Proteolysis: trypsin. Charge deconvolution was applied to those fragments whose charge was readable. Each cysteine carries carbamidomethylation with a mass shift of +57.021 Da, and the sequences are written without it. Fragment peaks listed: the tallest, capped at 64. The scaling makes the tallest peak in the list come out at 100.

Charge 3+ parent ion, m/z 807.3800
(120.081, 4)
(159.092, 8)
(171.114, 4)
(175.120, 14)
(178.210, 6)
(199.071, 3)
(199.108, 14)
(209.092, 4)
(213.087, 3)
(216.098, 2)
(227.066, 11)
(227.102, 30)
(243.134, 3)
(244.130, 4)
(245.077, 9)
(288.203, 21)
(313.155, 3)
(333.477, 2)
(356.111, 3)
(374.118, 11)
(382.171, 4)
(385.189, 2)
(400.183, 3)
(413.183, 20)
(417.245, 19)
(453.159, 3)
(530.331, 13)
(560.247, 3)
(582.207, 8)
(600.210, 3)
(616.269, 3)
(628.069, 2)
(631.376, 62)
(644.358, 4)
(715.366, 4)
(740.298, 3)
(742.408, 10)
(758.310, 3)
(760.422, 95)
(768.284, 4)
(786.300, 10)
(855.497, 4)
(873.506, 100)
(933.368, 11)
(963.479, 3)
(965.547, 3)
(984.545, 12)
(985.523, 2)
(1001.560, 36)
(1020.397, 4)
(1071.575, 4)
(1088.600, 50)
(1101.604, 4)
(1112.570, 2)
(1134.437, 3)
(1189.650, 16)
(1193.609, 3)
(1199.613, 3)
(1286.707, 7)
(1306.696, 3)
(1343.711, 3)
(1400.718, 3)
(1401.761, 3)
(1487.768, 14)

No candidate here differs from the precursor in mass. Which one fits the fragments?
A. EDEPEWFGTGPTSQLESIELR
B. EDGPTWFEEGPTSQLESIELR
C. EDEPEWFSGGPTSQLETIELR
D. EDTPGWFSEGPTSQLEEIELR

It is C, EDEPEWFSGGPTSQLETIELR. Matched b and y ions stand at 10 for A, 5 for B, 21 for C and 5 for D.

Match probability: 99%
Matched peaks: 120.08 (imm(F)); 159.09 (imm(W)); 171.11 (int. PT-CO); 175.12 (y(1)); 199.11 (int. PT); 209.09 (int. EP-H2O); 216.10 (int. SQ); 227.07 (b(2)-H2O); 227.10 (int. EP); 243.13 (int. LE); 245.08 (b(2)); 288.20 (y(2)); 356.11 (b(3)-H2O); 374.12 (b(3)); 413.18 (int. PEW); 417.25 (y(3)); 453.16 (b(4)-H2O); 530.33 (y(4)); 582.21 (b(5)-H2O); 600.21 (b(5)); 631.38 (y(5)); 742.41 (y(6)-H2O); 760.42 (y(6)); 768.28 (b(6)-H2O); 786.30 (b(6)); 855.50 (y(7)-H2O); 873.51 (y(7)); 933.37 (b(7)); 984.55 (y(8)-NH3); 1001.56 (y(8)); 1020.40 (b(8)); 1071.58 (y(9)-NH3); 1088.60 (y(9)); 1134.44 (b(10)); 1189.65 (y(10)); 1286.71 (y(11)); 1343.71 (y(12)); 1400.72 (y(13)); 1487.77 (y(14))